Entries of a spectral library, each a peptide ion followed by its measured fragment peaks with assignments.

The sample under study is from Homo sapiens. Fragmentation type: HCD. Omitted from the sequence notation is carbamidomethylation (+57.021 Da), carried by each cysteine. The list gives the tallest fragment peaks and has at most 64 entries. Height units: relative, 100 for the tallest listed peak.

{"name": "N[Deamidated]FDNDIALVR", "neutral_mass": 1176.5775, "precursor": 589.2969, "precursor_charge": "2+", "mz_values": [101.071, 102.055, 110.071, 120.081, 129.102, 130.065, 130.086, 133.127, 136.076, 143.118, 147.113, 169.133, 173.056, 173.129, 175.119, 180.102, 183.113, 183.149, 185.128, 185.165, 189.102, 197.128, 201.123, 203.103, 213.159, 215.139, 217.082, 217.097, 218.081, 228.134, 229.118, 230.077, 231.097, 235.108, 245.077, 257.161, 260.087, 261.126, 263.102, 274.187, 291.166, 332.109, 345.104, 370.244, 378.129, 387.271, 402.234, 404.250, 447.150, 458.308, 475.146, 529.225, 571.393, 605.325, 686.420, 720.352, 783.435, 800.463, 804.389, 849.394, 898.463, 915.489, 948.464, 1062.558], "intensity_values": [4, 10, 6, 75, 14, 3, 4, 5, 11, 5, 7, 4, 5, 10, 29, 8, 4, 4, 5, 7, 6, 4, 11, 13, 5, 5, 4, 8, 9, 4, 4, 5, 18, 100, 4, 6, 5, 5, 16, 12, 5, 6, 6, 3, 15, 13, 5, 4, 7, 50, 4, 4, 44, 4, 24, 12, 3, 31, 5, 6, 9, 62, 5, 4], "assignment": ["", "", "", "imm F", "", "", "", "", "", "", "", "", "", "", "y1", "", "", "", "internal IA", "internal LV-CO", "", "", "internal DI-CO", "", "internal LV", "", "", "", "", "", "internal DI", "internal DN", "", "a2", "", "y2-NH3", "", "", "b2", "y2", "", "", "internal DND", "y3-NH3", "b3", "y3", "", "", "", "y4", "b4-NH3", "", "y5", "", "y6", "", "y7-NH3", "y7", "", "", "y8-NH3", "y8", "", "y9"]}
Certainty: very strong, 99%

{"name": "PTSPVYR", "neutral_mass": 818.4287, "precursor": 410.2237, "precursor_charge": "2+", "mz_values": [110.072, 116.071, 120.081, 129.103, 130.087, 136.077, 147.113, 153.103, 157.098, 157.110, 158.094, 169.134, 171.077, 171.114, 175.120, 175.133, 181.098, 185.166, 189.088, 194.116, 197.130, 199.072, 199.109, 199.181, 201.124, 207.114, 213.161, 215.141, 217.082, 230.129, 231.115, 242.187, 249.160, 260.198, 267.657, 268.131, 277.986, 284.165, 295.013, 305.994, 314.100, 321.157, 327.080, 338.184, 343.688, 369.126, 382.259, 393.193, 435.244, 437.254, 508.222, 517.284, 524.822, 534.306, 545.343, 591.308, 593.309, 603.326, 605.345, 607.289, 621.339, 704.384, 722.388, 732.369], "intensity_values": [14, 6, 17, 34, 18, 34, 15, 5, 4, 4, 7, 7, 13, 43, 61, 4, 33, 56, 4, 11, 7, 3, 20, 14, 4, 6, 16, 4, 4, 4, 4, 3, 6, 13, 10, 16, 3, 4, 34, 22, 5, 18, 66, 20, 4, 25, 4, 36, 4, 13, 19, 11, 4, 77, 18, 14, 4, 16, 22, 46, 100, 7, 95, 13], "assignment": ["", "", "", "", "", "imm Y", "", "", "", "y1-H2O", "y1-NH3", "internal PV-CO", "internal TS-H2O", "a2", "y1", "", "b2-H2O", "", "internal TS", "", "internal PV", "", "b2", "", "", "", "", "", "", "", "", "", "", "", "y4++", "b3-H2O", "", "internal SPV", "", "", "", "y2-NH3", "", "y2", "", "", "", "", "", "y3", "", "y4-NH3", "", "y4", "", "", "", "y5-H2O", "", "", "y5", "", "y6", ""]}
Certainty: very strong, 99%

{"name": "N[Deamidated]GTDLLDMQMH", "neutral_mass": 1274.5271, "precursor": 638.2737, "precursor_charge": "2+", "mz_values": [110.072, 120.082, 127.051, 129.103, 136.077, 145.062, 147.114, 156.078, 171.078, 173.057, 175.120, 183.114, 184.110, 199.182, 201.125, 210.089, 217.084, 219.081, 228.099, 229.119, 235.145, 238.084, 247.077, 256.095, 260.108, 269.109, 274.105, 281.126, 287.119, 307.106, 325.117, 330.168, 341.185, 342.205, 343.127, 353.112, 360.162, 371.122, 375.135, 387.188, 389.133, 391.150, 397.170, 398.150, 415.180, 420.192, 438.202, 439.187, 456.212, 457.189, 466.195, 474.224, 484.207, 488.219, 502.221, 506.177, 511.183, 543.263, 546.220, 619.260, 661.247, 756.322, 774.332, 887.414], "intensity_values": [46, 10, 9, 12, 26, 10, 8, 100, 11, 19, 13, 8, 6, 7, 20, 28, 11, 12, 23, 12, 10, 23, 11, 45, 31, 27, 29, 10, 62, 7, 27, 7, 7, 8, 23, 40, 7, 58, 38, 10, 25, 6, 10, 20, 7, 9, 8, 9, 12, 10, 13, 7, 17, 14, 10, 12, 7, 10, 43, 12, 48, 8, 52, 12], "assignment": ["imm H", "", "", "", "", "a2", "", "y1", "", "b2", "", "", "", "", "internal DL-CO", "", "internal TD", "internal DM-CO", "", "internal DL", "", "", "internal DM", "b3-H2O", "internal MQ", "y2-H2O", "b3", "", "y2", "", "", "internal TDL", "", "internal DLL", "", "", "internal LDM", "b4-H2O", "internal DMQ", "internal GTDL", "b4", "internal MQM", "y3-H2O", "y3-NH3", "y3", "", "", "", "", "", "", "a5", "b5-H2O", "internal LDMQ", "b5", "internal DMQM", "", "", "y4", "", "y5", "y6-H2O", "y6", "y7"]}
Certainty: very strong, 99%

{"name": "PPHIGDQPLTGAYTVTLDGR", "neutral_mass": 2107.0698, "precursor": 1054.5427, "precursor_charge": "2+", "mz_values": [110.071, 126.055, 138.066, 166.061, 175.119, 195.113, 207.124, 223.155, 232.140, 235.119, 251.150, 332.172, 347.167, 348.203, 414.197, 417.261, 423.198, 440.225, 445.255, 460.252, 502.276, 520.252, 523.261, 551.256, 561.298, 571.299, 599.294, 617.304, 634.331, 648.310, 660.373, 717.366, 745.362, 761.415, 924.478, 948.489, 948.982, 955.501, 957.489, 995.516, 997.512, 1006.015, 1032.061, 1032.560, 1033.578, 1045.539, 1052.537, 1153.583, 1184.604, 1266.669, 1319.688, 1345.713, 1346.706, 1347.673, 1363.721, 1473.771, 1474.755, 1491.779, 1606.811, 1663.826, 1682.836, 1776.907, 1876.939, 1913.968], "intensity_values": [46, 6, 5, 6, 9, 7, 4, 43, 99, 43, 35, 28, 9, 9, 4, 23, 26, 7, 34, 6, 10, 16, 4, 21, 14, 8, 4, 49, 7, 11, 5, 5, 25, 11, 10, 4, 6, 5, 52, 5, 6, 25, 5, 10, 4, 11, 24, 24, 6, 10, 4, 5, 5, 4, 100, 7, 18, 47, 9, 58, 5, 23, 10, 9], "assignment": ["imm H", "", "", "", "y1", "b2", "internal PH-CO", "internal HI-CO", "y2", "internal PH", "internal HI", "b3", "y3", "internal PHI", "internal IGDQ", "a4", "internal HIGD", "", "b4", "y4", "b5", "internal PHIGD", "", "", "y5", "", "b6-H2O", "b6", "", "internal PHIGDQ", "y6", "a7", "b7", "y7", "y8", "y18-H2O++", "y18-NH3++", "b9", "y18++", "y9", "", "y19++", "", "", "", "precursor-H2O++", "y10", "y11", "b12", "y12", "", "y13-H2O", "y13-NH3", "b13", "y13", "y14-H2O", "y14-NH3", "y14", "y15", "y16", "", "y17", "b18", "y18"]}
Certainty: very strong, 99%

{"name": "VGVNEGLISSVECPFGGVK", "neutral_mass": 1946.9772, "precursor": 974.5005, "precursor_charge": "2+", "mz_values": [120.081, 129.103, 130.087, 136.076, 147.113, 157.097, 171.114, 175.120, 211.144, 214.119, 216.099, 226.083, 226.119, 244.094, 256.166, 271.141, 301.115, 303.174, 325.188, 343.162, 360.225, 366.131, 370.209, 383.157, 386.204, 400.183, 414.198, 454.241, 458.241, 460.308, 468.248, 482.222, 499.252, 511.251, 525.271, 539.248, 553.265, 567.317, 570.289, 604.346, 624.339, 627.370, 641.364, 652.331, 669.374, 764.379, 868.402, 875.415, 893.419, 992.491, 1031.455, 1079.524, 1144.540, 1147.578, 1148.558, 1166.554, 1279.640, 1291.580, 1292.566, 1392.722, 1449.744, 1489.683, 1510.661, 1578.789], "intensity_values": [14, 22, 7, 51, 15, 10, 6, 13, 7, 10, 6, 6, 6, 27, 7, 10, 22, 8, 8, 6, 16, 16, 7, 6, 6, 14, 16, 6, 7, 16, 6, 6, 8, 6, 6, 12, 10, 6, 11, 58, 9, 25, 7, 14, 8, 30, 5, 5, 24, 17, 13, 31, 6, 7, 7, 100, 54, 10, 7, 12, 29, 7, 7, 10], "assignment": ["imm F", "a2", "y1-NH3", "", "y1", "b2", "internal GL", "", "", "internal VN", "internal NE-CO", "internal NE-H2O", "", "internal NE", "b3", "internal GVN", "internal NEG", "", "", "internal VNE", "y4", "", "b4", "", "", "internal GVNE", "internal NEGL", "", "internal PFGGV", "", "", "b5-NH3", "b5", "", "", "b6-NH3", "", "", "", "y6", "", "", "", "b7-NH3", "", "y7", "", "y8-H2O", "y8", "y9", "", "y10", "", "", "", "y11", "y12", "", "", "y13", "y14", "", "", "y15"]}
Certainty: very strong, 99%

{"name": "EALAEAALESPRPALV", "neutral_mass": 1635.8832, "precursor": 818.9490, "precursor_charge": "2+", "mz_values": [110.072, 120.081, 129.103, 130.087, 136.076, 143.118, 147.113, 155.082, 157.134, 169.098, 173.092, 175.119, 183.077, 185.129, 191.118, 201.087, 211.145, 226.119, 227.103, 228.135, 235.083, 237.135, 252.110, 254.161, 256.166, 268.166, 272.125, 282.182, 296.161, 314.172, 330.130, 339.204, 340.188, 343.162, 357.214, 367.198, 385.209, 399.261, 401.167, 411.225, 428.251, 444.294, 445.758, 456.246, 472.204, 496.241, 513.351, 514.250, 567.278, 585.289, 652.416, 685.401, 739.448, 832.470, 850.481, 868.492, 963.509, 981.575, 1052.612, 1119.601, 1123.649, 1234.620, 1252.691, 1323.730], "intensity_values": [26, 32, 19, 6, 13, 6, 10, 13, 55, 7, 33, 14, 26, 72, 10, 100, 9, 15, 6, 11, 8, 10, 16, 6, 34, 14, 46, 7, 32, 51, 9, 7, 10, 17, 6, 21, 23, 13, 10, 7, 7, 23, 11, 9, 6, 12, 11, 7, 9, 11, 36, 12, 68, 16, 6, 62, 20, 53, 61, 14, 55, 11, 29, 15], "assignment": ["", "", "", "", "", "", "", "", "internal AL-CO", "internal PA", "a2", "", "b2-H2O", "internal AL", "", "b2", "", "", "", "", "", "", "", "internal PR", "internal ALA", "", "internal AEA", "internal PAL", "b3-H2O", "b3", "", "", "", "internal AEAA", "a4", "b4-H2O", "b4", "y4", "", "", "", "", "", "", "", "b5-H2O", "", "b5", "b6-H2O", "b6", "y6", "", "y7", "", "y8-H2O", "y8", "", "y9", "y10", "", "y11", "", "y12", "y13"]}
Certainty: very strong, 99%